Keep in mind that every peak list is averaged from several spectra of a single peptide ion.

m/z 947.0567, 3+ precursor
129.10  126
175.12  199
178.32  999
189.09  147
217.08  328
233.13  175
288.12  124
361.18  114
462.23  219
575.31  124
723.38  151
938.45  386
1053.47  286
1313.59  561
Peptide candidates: {"TDADAADLITSDC(cys)DPYDSEFITGER": 0.90}
Molecular formula: C116H175N29O50S2
Monoisotopic mass: 2838.1484 Da
Share of listed intensity explained: 63%
Backbone bonds with an ion: 9 of 24
Protein: Isocitrate lyase (aceA, P0A9G6)
Residues: 233-257
Order not fixed by the main ion series: T1-D2, D4-D14, P15-Y16, S18-F20, G23-E24
Peak labels:
1313.59: y11
938.45: y8
217.08: b2
1053.47: y9
462.23: y4
175.12: y1
189.09: a2
575.31: y5
288.12: b3
361.18: y3

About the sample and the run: The sample material stems from Escherichia coli. Fragmented by HCD.